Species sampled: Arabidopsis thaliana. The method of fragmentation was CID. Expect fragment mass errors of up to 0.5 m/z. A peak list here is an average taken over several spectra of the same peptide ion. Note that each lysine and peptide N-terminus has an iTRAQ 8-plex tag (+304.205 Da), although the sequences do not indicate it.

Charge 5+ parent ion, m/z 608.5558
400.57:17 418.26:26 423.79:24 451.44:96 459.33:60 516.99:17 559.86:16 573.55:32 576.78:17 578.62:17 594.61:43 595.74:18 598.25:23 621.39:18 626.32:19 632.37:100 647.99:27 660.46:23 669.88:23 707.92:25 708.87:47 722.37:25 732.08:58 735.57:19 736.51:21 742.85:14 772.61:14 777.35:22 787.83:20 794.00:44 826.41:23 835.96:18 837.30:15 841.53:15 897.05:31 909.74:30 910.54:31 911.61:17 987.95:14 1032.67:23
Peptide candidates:
1. ILEWADIINAHVISGPGIVDGLK [confident]
Molecular formula: C126[13C]14H228N34[15N]2O38
Calculated monoisotopic mass: 3037.7426 Da
Cleavages seen: 10 of 22
Order not fixed by the main ion series: L2-E3, A5-D6, N9-I13, S14-V19, G21-L22
Ion assignments:
ion	m/z
y1	451.44
y3	621.39
y4	736.51
y15+++	594.61
y19+++	732.08
y20+++	794.00
b1	418.26
b3	660.46
b6	1032.67
b7++	573.55
b13++	897.05
a3 or y16+++	632.37